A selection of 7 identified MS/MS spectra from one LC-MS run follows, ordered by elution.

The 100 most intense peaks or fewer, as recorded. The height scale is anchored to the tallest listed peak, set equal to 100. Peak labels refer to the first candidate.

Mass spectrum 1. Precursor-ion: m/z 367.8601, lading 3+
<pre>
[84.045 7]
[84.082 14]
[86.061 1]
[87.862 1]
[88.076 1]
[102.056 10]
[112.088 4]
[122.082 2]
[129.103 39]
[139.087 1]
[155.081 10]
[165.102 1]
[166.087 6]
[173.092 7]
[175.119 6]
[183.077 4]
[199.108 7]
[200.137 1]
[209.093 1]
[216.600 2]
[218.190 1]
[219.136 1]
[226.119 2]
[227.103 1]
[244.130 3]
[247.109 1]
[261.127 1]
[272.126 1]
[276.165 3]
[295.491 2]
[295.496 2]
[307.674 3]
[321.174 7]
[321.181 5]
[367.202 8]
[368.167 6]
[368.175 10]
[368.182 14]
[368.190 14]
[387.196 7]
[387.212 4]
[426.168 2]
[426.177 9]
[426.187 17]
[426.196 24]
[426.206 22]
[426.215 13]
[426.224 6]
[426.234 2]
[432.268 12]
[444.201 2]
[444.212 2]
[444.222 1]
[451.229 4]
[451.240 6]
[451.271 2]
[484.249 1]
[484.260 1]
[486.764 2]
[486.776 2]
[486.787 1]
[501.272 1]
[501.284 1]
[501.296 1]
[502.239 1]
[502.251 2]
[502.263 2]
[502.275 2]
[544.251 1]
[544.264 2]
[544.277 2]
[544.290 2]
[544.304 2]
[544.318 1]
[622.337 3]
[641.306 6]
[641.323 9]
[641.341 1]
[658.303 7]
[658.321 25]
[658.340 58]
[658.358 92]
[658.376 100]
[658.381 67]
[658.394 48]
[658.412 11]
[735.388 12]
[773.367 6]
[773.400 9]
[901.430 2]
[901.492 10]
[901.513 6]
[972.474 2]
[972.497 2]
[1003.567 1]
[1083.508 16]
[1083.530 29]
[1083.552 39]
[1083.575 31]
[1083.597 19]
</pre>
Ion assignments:
175.119 y1
276.165 y2
432.268 y3
658.358 y5
773.400 y6
387.196 y6(2+)
901.492 y7
451.240 y7(2+)
486.764 y8(2+)
444.212 b4
544.290 y4-NH3
641.341 y5-NH3
321.174 y5-NH3(2+)
183.077 b2-H2O
426.196 b4-H2O
102.056 a1
173.092 a2
484.249 int PERT
84.045 imm E-H2O
84.082 imm K-NH3
112.088 imm R-NH3
Assignment: EAKDPERTR, probability 0.99

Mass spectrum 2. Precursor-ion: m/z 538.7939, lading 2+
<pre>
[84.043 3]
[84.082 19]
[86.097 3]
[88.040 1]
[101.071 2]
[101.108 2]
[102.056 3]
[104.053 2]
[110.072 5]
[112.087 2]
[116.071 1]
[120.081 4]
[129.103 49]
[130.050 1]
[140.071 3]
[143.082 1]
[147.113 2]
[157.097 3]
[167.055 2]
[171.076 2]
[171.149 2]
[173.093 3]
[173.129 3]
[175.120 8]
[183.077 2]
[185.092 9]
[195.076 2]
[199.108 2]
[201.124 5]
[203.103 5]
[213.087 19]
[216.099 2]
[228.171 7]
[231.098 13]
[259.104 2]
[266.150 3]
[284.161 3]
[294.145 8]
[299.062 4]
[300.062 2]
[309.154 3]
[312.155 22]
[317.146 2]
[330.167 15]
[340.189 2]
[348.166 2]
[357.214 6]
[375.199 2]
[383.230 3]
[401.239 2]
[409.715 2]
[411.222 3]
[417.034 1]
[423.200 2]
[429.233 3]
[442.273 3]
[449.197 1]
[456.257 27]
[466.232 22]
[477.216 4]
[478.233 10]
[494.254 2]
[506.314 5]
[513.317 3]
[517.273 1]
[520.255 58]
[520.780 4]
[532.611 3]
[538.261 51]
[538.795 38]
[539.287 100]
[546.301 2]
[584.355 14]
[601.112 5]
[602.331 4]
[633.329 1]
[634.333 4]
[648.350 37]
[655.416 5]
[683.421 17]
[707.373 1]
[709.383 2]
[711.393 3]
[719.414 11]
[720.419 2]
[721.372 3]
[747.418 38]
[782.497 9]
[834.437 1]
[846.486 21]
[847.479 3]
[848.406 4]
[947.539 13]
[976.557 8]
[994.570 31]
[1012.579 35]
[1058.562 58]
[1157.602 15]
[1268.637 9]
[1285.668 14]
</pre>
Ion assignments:
175.120 y1
423.200 y3
520.255 y4
648.350 y5
747.418 y6
846.486 y7
947.539 y8
231.098 b2
330.167 b3
429.233 b4
456.257 y4-CH4SO
584.355 y5-CH4SO
683.421 y6-CH4SO
213.087 b2-H2O
312.155 b3-H2O
411.222 b4-H2O
102.056 a1
203.103 a2
401.239 a4
538.795 p(2+)
84.043 imm E-H2O
84.082 imm K-NH3
101.108 imm K
104.053 imm M
112.087 imm R-NH3
Assignment: ETVVKPM(ox)TR, probability 0.99

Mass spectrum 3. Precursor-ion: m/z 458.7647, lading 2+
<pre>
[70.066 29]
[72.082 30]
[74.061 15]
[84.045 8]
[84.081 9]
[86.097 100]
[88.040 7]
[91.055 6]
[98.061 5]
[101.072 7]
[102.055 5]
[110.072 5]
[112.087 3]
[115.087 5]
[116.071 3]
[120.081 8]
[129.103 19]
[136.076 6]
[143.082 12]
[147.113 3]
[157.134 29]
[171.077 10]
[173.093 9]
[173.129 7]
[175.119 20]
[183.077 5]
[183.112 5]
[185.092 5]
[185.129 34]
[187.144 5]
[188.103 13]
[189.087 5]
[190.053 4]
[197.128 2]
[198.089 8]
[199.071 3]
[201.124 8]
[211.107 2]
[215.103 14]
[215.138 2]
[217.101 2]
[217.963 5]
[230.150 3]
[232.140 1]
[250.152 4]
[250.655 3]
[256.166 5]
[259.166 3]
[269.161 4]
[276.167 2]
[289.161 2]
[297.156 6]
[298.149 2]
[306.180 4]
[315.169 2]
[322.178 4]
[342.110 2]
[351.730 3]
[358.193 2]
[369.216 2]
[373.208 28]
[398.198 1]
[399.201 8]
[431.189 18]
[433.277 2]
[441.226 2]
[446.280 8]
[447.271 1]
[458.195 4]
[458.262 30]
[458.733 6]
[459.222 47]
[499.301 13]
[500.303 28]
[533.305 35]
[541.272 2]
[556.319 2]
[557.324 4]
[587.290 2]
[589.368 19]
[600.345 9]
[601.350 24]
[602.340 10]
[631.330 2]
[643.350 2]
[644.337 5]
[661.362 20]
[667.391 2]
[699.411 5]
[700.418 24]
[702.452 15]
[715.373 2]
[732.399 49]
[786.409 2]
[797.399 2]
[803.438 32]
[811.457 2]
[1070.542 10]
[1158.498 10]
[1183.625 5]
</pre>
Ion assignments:
175.119 y1
276.167 y2
533.305 y5
661.362 y6
732.399 y7
803.438 y8
185.129 b2
256.166 b3
643.350 y6-H2O
644.337 y6-NH3
322.178 y6-H2O(2+)
715.373 y7-NH3
358.193 y7-NH3(2+)
786.409 y8-NH3
157.134 a2
74.061 imm T
84.045 imm Q-NH3
86.097 imm L/I
101.072 imm Q
112.087 imm R-NH3
Assignment: IAAQSGLTR, probability 0.99

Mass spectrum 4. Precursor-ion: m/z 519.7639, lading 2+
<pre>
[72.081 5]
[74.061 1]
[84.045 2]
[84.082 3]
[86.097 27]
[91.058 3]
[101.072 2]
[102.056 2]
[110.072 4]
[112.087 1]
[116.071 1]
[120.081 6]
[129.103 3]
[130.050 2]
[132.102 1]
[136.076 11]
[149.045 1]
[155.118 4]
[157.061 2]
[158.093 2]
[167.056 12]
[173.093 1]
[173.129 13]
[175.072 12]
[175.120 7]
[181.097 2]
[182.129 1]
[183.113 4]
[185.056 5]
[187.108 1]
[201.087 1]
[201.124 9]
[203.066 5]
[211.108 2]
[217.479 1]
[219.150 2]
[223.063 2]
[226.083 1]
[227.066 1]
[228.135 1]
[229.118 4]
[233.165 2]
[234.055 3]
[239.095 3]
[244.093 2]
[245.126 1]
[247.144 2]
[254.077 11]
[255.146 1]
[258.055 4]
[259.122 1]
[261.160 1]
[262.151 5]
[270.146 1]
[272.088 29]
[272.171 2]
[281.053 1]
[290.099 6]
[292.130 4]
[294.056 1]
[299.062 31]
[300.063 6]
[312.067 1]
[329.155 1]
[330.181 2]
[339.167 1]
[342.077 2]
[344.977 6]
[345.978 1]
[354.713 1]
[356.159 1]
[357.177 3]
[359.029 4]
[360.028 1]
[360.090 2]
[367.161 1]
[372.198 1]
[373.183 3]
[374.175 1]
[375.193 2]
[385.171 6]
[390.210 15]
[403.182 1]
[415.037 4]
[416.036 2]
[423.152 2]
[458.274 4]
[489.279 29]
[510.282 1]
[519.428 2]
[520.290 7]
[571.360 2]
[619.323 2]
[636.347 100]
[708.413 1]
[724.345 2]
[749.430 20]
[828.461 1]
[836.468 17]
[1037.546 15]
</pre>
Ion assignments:
175.120 y1
262.151 y2
390.210 y3
489.279 y4
636.347 y5
749.430 y6
836.468 y7
203.066 b2
290.099 b3
403.182 b4
158.093 y1-NH3
245.126 y2-NH3
372.198 y3-H2O
373.183 y3-NH3
619.323 y5-NH3
185.056 b2-H2O
272.088 b3-H2O
385.171 b4-H2O
175.072 a2
173.129 int SI-CO
183.113 int SI-H2O
201.124 int SI
219.150 int FV-CO
228.135 int VQ
233.165 int IF-CO
247.144 int FV
261.160 int IF
72.081 imm V
84.045 imm Q-NH3
86.097 imm L/I
101.072 imm Q
112.087 imm R-NH3
120.081 imm F
Assignment: DSSIFVQSR, probability 0.99

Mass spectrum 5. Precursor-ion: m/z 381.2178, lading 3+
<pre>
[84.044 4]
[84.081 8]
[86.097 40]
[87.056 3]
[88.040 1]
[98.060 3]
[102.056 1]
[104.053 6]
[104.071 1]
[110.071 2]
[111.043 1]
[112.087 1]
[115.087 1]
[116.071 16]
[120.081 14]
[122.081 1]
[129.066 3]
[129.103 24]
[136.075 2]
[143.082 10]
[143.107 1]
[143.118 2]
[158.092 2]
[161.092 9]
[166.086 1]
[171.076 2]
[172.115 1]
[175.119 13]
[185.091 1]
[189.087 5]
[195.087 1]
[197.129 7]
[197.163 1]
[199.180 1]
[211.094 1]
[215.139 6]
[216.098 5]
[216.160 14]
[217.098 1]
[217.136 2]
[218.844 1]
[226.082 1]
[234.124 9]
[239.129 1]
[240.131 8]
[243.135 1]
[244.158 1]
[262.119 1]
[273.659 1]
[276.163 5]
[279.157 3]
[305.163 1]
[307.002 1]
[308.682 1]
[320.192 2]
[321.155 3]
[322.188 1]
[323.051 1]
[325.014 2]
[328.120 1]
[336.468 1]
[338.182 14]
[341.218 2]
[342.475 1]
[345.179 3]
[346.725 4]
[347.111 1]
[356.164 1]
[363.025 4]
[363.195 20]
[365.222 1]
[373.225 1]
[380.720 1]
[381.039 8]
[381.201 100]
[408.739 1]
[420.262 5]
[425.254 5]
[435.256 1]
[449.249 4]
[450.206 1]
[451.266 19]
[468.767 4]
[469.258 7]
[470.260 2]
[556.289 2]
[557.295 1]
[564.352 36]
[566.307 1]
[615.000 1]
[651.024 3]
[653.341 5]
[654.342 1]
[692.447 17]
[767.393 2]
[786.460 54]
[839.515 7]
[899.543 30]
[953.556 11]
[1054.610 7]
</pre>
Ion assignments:
175.119 y1
338.182 y2
451.266 y3
564.352 y4
692.447 y5
346.725 y5(2+)
839.515 y6
420.262 y6(2+)
953.556 y7
1054.610 y8
189.087 b2
450.206 b4
158.092 y1-NH3
321.155 y2-NH3
468.767 y7-NH3(2+)
171.076 b2-H2O
786.460 b7-H2O
161.092 a2
216.098 int TN
234.124 int NF-CO
262.119 int NF
84.081 imm K-NH3
86.097 imm L/I
87.056 imm N
112.087 imm R-NH3
120.081 imm F
136.075 imm Y
Assignment: STNFKLIYR, probability 0.99

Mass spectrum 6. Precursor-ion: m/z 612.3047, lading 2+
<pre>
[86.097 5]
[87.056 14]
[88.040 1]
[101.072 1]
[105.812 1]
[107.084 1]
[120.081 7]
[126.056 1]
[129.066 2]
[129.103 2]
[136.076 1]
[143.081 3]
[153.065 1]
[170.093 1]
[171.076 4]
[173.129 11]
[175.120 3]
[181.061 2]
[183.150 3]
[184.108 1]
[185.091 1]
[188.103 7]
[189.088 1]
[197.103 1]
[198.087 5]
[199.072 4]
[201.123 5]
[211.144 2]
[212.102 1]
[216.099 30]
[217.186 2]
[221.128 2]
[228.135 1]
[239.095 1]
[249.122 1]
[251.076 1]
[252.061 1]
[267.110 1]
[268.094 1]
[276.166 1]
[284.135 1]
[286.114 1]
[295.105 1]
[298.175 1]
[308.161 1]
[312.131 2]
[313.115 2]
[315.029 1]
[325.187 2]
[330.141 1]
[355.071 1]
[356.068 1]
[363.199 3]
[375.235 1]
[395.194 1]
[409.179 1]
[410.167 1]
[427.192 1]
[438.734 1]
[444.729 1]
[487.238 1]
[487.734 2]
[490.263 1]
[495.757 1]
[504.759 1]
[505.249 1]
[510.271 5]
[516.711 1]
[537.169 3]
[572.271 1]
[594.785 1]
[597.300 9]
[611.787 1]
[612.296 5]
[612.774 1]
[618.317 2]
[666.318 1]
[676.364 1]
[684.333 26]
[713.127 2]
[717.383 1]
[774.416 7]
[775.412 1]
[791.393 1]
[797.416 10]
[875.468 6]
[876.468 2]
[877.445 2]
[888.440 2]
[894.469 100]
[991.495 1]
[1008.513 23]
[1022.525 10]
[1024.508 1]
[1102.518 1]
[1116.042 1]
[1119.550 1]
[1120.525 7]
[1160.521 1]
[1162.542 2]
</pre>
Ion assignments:
175.120 y1
276.166 y2
363.199 y3
510.271 y4
597.300 y5
684.333 y6
797.416 y7
894.469 y8
1008.513 y9
504.759 y9(2+)
216.099 b2
330.141 b3
427.192 b4
666.318 y6-H2O
877.445 y8-NH3
438.734 y8-H2O(2+)
991.495 y9-NH3
495.757 y9-H2O(2+)
198.087 b2-H2O
199.072 b2-NH3
312.131 b3-H2O
313.115 b3-NH3
410.167 b4-NH3
87.056 a1
188.103 a2
171.076 int ST-H2O
173.129 int LS-CO
183.150 int PL-CO
184.108 int NP-CO
189.088 int ST
201.123 int LS
211.144 int PL
212.102 int NP
298.175 int PLS
325.187 int NPL
86.097 imm L/I
120.081 imm F
Assignment: NTNPLSSFSTR, probability 0.99

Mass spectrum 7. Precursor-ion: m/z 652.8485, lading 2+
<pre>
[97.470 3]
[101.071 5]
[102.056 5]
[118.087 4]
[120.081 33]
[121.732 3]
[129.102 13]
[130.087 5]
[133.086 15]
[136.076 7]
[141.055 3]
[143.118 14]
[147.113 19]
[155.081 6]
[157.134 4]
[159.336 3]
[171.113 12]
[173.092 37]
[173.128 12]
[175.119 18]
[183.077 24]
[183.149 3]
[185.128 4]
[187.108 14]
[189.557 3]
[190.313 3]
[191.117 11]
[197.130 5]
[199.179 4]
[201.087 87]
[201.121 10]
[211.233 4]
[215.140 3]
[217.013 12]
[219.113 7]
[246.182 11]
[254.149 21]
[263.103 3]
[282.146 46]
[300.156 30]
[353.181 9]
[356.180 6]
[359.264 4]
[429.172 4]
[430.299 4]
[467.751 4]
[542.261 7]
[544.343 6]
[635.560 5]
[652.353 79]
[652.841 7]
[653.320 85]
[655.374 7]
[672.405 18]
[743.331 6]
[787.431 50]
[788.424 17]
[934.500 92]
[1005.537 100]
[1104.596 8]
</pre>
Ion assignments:
147.113 y1
246.182 y2
359.264 y3
430.299 y4
544.343 y5
672.405 y6
787.431 y7
934.500 y8
467.751 y8(2+)
1005.537 y9
1104.596 y10
201.087 b2
300.156 b3
129.102 y1-H2O
130.087 y1-NH3
655.374 y6-NH3
183.077 b2-H2O
282.146 b3-H2O
353.181 b4-H2O
743.331 b7-H2O
102.056 a1
173.092 a2
143.118 int AV-CO
157.134 int AL-CO
171.113 int AV
185.128 int AL
191.117 int AF-CO
219.113 int AF
263.103 int FD
429.172 int DQNA
101.071 imm Q
120.081 imm F
Assignment: EAVAFDQNALVK, probability 0.99

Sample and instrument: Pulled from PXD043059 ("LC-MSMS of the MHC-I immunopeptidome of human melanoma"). Derived from Homo sapiens. The sample: extract: MHC class I immunoprecipitated peptides. Protease treatment was omitted before the peptides were measured. Mass spectrometer used: orbitrap.